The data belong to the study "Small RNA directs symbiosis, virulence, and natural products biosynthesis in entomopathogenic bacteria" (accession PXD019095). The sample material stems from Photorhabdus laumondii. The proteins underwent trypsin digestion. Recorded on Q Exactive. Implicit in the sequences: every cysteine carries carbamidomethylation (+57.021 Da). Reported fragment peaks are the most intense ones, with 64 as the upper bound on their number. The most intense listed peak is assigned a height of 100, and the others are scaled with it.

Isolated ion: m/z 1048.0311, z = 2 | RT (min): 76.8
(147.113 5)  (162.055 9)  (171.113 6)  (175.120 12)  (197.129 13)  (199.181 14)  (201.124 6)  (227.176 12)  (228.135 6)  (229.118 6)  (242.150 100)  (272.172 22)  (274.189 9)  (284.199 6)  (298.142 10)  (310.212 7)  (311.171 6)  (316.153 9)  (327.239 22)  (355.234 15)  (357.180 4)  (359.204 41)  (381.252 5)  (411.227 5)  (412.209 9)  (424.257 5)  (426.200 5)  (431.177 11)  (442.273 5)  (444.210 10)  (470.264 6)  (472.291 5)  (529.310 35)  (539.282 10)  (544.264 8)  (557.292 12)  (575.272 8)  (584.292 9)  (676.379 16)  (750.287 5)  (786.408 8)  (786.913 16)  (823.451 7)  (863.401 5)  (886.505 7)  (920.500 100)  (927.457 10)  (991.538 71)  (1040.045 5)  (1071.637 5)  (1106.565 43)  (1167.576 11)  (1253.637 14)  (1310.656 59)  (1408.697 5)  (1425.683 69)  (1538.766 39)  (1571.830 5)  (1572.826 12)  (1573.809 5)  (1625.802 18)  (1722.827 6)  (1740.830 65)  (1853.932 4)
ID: AGLLDSIDGFDAPFFGISPR
Estimated probability: 99%
Molecular formula: C97H143N23O29
Calculated mass: 2094.0422 Da
Explained intensity: 80%
Bond coverage: 17 of 19
Protein: Polyketide synthase (GPY51_15770, A0A6L9JRD0)
Protein positions: 100-119
Observed mass: 2094.048 Da
Identified fragments: internal-GL = 171.113; y1 = 175.120; internal-LL-28 = 199.181; internal-SI = 201.124; internal-LL = 227.176; internal-LD = 229.118; b3 = 242.150; y2 = 272.172; internal-GLL = 284.199; internal-LDS-18 = 298.142; internal-LDS = 316.153; a4 = 327.239; b4 = 355.234; y3 = 359.204; internal-DSID = 431.177; a5 = 442.273; b5 = 470.264; y4 = 472.291; y5 = 529.310; b6-18 = 539.282; b6 = 557.292; y6 = 676.379; y7 = 823.451; y8 = 920.500; y17(2+) = 927.457; y9 = 991.538; y10 = 1106.565; y11 = 1253.637; y12 = 1310.656; y13 = 1425.683; y14 = 1538.766; y15 = 1625.802; y16-18 = 1722.827; y16 = 1740.830